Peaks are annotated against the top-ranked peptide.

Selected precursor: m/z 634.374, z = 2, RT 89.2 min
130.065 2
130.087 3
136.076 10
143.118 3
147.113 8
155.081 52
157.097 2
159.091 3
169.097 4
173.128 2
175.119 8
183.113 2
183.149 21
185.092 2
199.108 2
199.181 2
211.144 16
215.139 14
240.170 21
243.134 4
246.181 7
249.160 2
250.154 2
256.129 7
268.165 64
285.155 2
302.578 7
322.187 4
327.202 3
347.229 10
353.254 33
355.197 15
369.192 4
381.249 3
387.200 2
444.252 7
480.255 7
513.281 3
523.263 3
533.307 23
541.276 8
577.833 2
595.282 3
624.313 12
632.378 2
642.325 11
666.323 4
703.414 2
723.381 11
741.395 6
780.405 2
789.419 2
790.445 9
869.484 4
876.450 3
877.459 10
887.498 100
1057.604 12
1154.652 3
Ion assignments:
887.498: y8
268.165: b3
155.081: PG internal
353.254: a4
533.307: y4
183.149: a2
240.170: a3
211.144: b2
355.197: GIPS internal
1057.604: y10
642.325: PSAVWT internal
347.229: y3
790.445: y7
147.113: y1
541.276: PSAVW internal
256.129: PSA internal
246.181: y2
444.252: y8^2
369.192: VWT-H2O internal
869.484: y8-H2O
130.087: y1-NH3
1154.652: y11
381.249: b4
159.091: imm. W
632.378: y5
577.833: y11^2
703.414: y6
387.200: VWT internal
185.092: PS internal
157.097: PS-CO internal
250.154: b3-H2O
Top candidate: LPGIPSAVWTVK (confident)
Mods: none | Formula: C61H98N14O15 | Backbone bonds with an ion: 11 of 11 | Protein match: Splicing factor 3B subunit 3 (KK1_008154, A0A151U7X7) | Residues: 319-330 | Taxon: Cajanus cajan | Neutral mass: 1266.733 Da

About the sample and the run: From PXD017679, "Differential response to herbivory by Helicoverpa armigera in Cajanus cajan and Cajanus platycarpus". Species sampled: Cajanus cajan. Leaf proteomes of pod borer susceptible Cajanus cajan and resistant wild relative Cajanus platycarpus are compared after Helicoverpa armigera herbivory. The design likely includes control and herbivore-fed leaves at time points such as 96 h. The sample: material: leaf. Peptides were produced with trypsin as the protease. Note that the instrument was Q Exactive HF.